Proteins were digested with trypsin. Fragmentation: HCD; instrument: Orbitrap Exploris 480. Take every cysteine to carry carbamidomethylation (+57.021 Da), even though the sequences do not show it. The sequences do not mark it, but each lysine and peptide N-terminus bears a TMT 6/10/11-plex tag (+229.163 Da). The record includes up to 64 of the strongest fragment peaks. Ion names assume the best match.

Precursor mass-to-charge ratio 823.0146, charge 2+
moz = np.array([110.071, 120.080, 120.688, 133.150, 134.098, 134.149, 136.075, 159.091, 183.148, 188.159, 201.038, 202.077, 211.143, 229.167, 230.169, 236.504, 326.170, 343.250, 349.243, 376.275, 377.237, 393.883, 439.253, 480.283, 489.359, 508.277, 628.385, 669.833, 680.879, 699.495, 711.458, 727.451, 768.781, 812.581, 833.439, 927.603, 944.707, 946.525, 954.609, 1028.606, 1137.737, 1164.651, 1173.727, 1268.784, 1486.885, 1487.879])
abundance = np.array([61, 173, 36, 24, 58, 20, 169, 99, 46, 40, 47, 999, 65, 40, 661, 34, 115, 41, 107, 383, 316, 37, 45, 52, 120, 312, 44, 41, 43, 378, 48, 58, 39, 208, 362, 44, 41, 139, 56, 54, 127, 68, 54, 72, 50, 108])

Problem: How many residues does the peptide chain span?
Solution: The peptide is 10 residues long.

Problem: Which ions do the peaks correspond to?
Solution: 120.08 (immonium F), 183.15 (internal PL-28), 211.14 (internal PL), 230.17 (cleaved tag), 326.17 (internal PLD), 349.24 (a1), 376.28 (y1), 377.24 (b1), 439.25 (internal PLDL), 480.28 (a2), 489.36 (y2), 508.28 (b2), 699.50 (y4), 812.58 (y5), 833.44 (b5), 927.60 (y6), 946.53 (b6), 1137.74 (y8), 1268.78 (y9)

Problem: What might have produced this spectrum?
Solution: FMPLDLPLLK (99%)

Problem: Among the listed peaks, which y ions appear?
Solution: y1, y2, y4, y5, y6, y8 and y9.

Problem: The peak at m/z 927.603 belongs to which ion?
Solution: The ion y6 accounts for m/z 927.603: the last 6 residues (DLPLLK), charge 1+.